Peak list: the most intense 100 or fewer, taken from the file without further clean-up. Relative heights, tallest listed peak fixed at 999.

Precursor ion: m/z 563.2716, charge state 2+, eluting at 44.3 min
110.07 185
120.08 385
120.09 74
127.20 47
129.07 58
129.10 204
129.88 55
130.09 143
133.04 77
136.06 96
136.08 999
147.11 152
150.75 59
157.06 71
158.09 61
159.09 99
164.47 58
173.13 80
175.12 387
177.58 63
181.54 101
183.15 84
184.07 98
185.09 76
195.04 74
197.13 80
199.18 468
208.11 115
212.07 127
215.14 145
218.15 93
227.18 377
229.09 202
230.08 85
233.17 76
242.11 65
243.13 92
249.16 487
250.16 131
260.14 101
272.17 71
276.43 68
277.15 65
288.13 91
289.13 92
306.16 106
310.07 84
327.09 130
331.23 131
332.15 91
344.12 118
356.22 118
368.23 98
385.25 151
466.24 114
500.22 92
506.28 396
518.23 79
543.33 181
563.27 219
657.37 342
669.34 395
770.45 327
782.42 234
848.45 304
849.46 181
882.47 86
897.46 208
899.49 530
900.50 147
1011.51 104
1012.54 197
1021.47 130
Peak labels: 175.12 = y1, 306.16 = y2, 506.28 = y4, 669.34 = y5, 782.42 = y6, 897.46 = y7, 1011.51 = y8, 229.09 = b2, 344.12 = b3, 158.09 = y1-NH3, 289.13 = y2-NH3, 212.07 = b2-NH3, 327.09 = b3-NH3, 563.27 = precursor 2+, 136.08 = Y immonium
Best hit: NNDLYSIMR
ID confidence: firm, 99%
Mods: none | Formula: C47H76N14O16S | Calculated monoisotopic mass: 1124.5284 Da | Bonds covered: 7 of 8 | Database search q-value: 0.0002 | Source protein: Aryl hydrocarbon receptor (Ahr, Q3U5D9) | Species: Mus musculus | Stretches of unproven order: S6-I7

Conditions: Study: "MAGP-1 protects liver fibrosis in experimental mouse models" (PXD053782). This sample is of Mus musculus origin. Recorded for this sample: material: liver extracellular matrix scaffold; genotype: wild type (Mfap2+/+ littermate); treatment: carbon tetrachloride (CCl4) injection; time: 8 weeks of CCl4; extract: decellularized insoluble matrix, in-solution digest. Cleaved with trypsin. Peptides were fragmented with HCD and the spectra were recorded on LTQ Orbitrap Elite.